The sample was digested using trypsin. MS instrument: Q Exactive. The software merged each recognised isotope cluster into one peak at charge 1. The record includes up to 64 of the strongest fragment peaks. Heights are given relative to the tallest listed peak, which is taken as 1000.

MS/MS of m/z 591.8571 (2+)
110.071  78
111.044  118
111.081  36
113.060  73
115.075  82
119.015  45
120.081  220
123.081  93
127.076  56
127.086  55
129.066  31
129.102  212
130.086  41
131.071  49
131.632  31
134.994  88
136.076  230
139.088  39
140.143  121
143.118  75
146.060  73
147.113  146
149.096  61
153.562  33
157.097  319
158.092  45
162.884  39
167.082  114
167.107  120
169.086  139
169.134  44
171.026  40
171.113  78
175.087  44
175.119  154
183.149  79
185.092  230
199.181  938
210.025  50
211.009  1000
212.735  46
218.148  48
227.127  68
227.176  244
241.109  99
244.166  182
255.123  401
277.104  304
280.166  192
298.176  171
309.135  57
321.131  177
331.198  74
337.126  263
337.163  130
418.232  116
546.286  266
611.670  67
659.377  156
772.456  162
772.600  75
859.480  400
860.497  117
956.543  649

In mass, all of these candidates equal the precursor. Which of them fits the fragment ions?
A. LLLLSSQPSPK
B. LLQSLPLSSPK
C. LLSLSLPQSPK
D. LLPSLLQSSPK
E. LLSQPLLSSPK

The answer is LLPSLLQSSPK, option D. Per candidate, the matched b and y ions number 5 for A, 6 for B, 5 for C, 9 for D and 6 for E.

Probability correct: 99%
Ion assignments:
147.113,y1
244.166,y2
331.198,y3
418.232,y4
546.286,y5
659.377,y6
772.456,y7
956.543,y9
227.176,b2
129.102,y1-H2O
130.086,y1-NH3
199.181,a2
280.166,int(LPS-H2O)
298.176,int(LPS)